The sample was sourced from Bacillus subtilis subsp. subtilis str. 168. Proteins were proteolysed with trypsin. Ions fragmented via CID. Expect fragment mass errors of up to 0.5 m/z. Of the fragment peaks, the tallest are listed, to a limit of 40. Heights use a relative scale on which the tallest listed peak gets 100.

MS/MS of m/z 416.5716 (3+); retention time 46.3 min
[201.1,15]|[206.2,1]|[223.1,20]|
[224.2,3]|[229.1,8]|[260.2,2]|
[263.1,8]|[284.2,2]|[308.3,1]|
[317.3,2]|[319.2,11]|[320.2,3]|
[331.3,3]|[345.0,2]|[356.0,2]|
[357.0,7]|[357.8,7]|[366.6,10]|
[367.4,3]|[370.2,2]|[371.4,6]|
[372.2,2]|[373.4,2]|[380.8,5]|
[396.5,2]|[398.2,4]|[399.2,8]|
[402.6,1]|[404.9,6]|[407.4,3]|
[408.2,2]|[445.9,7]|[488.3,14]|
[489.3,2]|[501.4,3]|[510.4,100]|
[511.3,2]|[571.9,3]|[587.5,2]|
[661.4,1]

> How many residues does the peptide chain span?
10 amino acid residues.

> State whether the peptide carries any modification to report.
Negative.

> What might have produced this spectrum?
DLERFVDIIK
Confidence: 99%

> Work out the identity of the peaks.
201.1: a2, 229.1: b2, 331.3: b5 2+, 380.8: b6 2+, 445.9: y7 2+, 488.3: y4, 489.3: y4 iso1, 510.4: y8 2+

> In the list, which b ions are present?
b2, b5 and b6.

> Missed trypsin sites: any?
Yes; the enzyme missed 1, after R4.

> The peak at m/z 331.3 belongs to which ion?
The ion b5 2+ gives the peak at m/z 331.3; it corresponds to the first 5 residues (DLERF), charge 2+.